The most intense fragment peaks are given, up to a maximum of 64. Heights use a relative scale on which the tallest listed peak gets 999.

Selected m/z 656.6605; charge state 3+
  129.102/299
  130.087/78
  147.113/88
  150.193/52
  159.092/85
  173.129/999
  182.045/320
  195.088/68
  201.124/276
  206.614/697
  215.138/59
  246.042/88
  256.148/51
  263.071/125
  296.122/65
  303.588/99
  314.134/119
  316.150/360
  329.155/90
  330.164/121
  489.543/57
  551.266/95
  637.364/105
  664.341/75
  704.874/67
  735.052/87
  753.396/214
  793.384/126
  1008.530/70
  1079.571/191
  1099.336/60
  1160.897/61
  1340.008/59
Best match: SLDM[Oxidation]PSEIAEEIKQAYK
Confidence: confident
Chemical formula: C85H138N20O31S
Precursor error: +2.0 ppm
Matched intensity: 59%
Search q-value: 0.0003
Protein's organism: Pyrococcus furiosus
Observed mass: 1966.960 Da
Stretches of unproven order: S1-L2, S6-I8, E10-I12, K13-Y16
Assigned peaks: y1-H2O (129.102); y1-NH3 (130.087); y1 (147.113); a2 (173.129); b2 (201.124); internal DM[Oxidation] (263.071); internal PSE-H2O (296.122); internal PSE (314.134); b3 (316.150); internal SEI (330.164); y5 (637.364); y12^2 (704.874); y13^2 (753.396); y8 (1008.530); y9 (1079.571)

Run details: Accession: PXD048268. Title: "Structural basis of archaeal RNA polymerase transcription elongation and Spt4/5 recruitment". The sample was prepared from Pyrococcus furiosus. Sample conditions: strain: HisOnly; material: His-tag affinity eluate from cell lysate; genotype: plasmid expressing 6xHis-tag only; treatment: pulldown bait: His-tag only (control); time: 12 hours growth; medium: half-strength SME with yeast extract, peptone, pyruvate; setting: 95 °C, anaerobic. Cleaved with trypsin. Instrument = Q Exactive HF.